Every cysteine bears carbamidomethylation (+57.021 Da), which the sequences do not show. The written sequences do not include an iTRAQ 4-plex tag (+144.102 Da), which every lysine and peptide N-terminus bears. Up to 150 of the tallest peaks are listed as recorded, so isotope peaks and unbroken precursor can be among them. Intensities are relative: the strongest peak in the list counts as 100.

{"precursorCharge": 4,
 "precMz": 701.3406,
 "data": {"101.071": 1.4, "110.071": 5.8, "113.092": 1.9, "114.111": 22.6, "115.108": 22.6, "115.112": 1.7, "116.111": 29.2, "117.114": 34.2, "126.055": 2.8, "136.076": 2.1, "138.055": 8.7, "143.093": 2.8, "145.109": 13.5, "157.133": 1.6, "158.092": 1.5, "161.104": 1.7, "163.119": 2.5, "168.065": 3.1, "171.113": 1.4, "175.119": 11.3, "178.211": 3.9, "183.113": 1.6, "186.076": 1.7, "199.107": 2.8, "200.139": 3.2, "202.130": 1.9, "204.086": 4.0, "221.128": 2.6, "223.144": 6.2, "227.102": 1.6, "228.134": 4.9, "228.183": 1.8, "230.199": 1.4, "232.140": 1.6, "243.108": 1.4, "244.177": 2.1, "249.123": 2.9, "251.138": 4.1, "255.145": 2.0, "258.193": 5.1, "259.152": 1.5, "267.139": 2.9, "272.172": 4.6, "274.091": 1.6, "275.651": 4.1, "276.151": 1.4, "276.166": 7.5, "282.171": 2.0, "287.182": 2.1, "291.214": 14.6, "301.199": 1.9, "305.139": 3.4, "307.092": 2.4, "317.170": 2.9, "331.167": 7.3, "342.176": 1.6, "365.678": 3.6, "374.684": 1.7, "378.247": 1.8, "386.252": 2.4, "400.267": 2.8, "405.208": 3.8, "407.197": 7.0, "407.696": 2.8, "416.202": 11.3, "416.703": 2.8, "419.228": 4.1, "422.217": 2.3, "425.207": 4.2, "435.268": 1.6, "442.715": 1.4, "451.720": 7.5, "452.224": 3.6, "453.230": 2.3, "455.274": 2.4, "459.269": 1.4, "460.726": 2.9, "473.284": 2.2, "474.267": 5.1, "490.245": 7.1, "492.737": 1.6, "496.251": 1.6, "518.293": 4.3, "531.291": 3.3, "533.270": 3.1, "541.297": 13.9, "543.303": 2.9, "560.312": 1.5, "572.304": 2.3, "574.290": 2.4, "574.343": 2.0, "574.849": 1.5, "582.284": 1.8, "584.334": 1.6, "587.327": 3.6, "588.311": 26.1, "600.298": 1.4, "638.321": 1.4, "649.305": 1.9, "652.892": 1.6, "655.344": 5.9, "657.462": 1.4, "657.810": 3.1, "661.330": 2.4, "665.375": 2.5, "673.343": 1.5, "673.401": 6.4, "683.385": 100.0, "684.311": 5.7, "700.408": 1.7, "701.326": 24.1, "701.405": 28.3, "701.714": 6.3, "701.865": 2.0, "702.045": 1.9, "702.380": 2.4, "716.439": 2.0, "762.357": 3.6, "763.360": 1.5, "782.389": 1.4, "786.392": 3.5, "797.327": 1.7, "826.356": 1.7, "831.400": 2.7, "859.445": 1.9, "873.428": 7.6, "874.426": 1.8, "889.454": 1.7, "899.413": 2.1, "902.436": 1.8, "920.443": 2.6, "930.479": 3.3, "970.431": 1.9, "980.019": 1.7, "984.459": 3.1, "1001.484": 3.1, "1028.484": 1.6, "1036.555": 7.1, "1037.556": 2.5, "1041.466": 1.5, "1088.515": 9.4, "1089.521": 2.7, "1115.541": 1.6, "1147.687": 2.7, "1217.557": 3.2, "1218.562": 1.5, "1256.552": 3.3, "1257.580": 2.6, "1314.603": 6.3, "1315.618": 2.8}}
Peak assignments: 175.119 y1 +R; 276.166 y2 +T; 405.208 y3 +E; 518.293 y4 +L; 786.392 y6 +MH; 873.428 y7 +S; 1001.484 y8 +Q; 1088.515 y9 +S; 1217.557 y10 +E; 1314.603 y11 +P; 657.810 y11²⁺; 282.171 b1 +H; 419.228 b2 +H; 533.270 b3 +N; 267.139 b3²⁺; 661.330 b4 +Q; 331.167 b4²⁺; 374.684 b5²⁺ +S; 425.207 b6²⁺ +T; 920.443 b7 +A; 460.726 b7²⁺; 574.290 b9²⁺ +IN; 762.357 b19³⁺; 158.092 y1-NH3; 251.138 y4-NH3²⁺; 638.321 y5-NH3; 984.459 y8-NH3; 492.737 y8-NH3²⁺; 365.678 b5-H2O²⁺; 831.400 b6-H2O; 416.202 b6-H2O²⁺; 902.436 b7-H2O; 451.720 b7-H2O²⁺; 342.176 int NLN; 101.071 Imm-Q; 110.071 Imm-H; 145.109 intact tag; 114.111 reporter ion; 115.108 reporter ion; 115.112 reporter ion; 116.111 reporter ion; 117.114 reporter ion; 416.703 b6-H2O²⁺ iso1; 452.224 b7-H2O²⁺ iso1; 874.426 y7 iso1; 1089.521 y9 iso1; 1218.562 y10 iso1
Assignment: HHNQSTAINLNNPESQSMHLETR
Assignment confidence: 99%
Molecular formula: C112[13C]3H184N39[15N]O40S
Mass error: -1.9 ppm
Bonds covered: 18 of 22
From protein: Eukaryotic translation initiation factor 3 subunit A (Eif3a, P23116)
Position in protein: 211-233
Organism: Mus musculus
Neutral mass: 2801.333 Da
Residues whose order the peaks leave open: I8-N9, L10-N12, M18-H19

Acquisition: The sample was prepared from Mus musculus. Sample conditions: material: sperm; itraq mix: Cmtm4 knockout and wild type. Proteolytic enzyme: trypsin. The mass spectrometer was Q Exactive.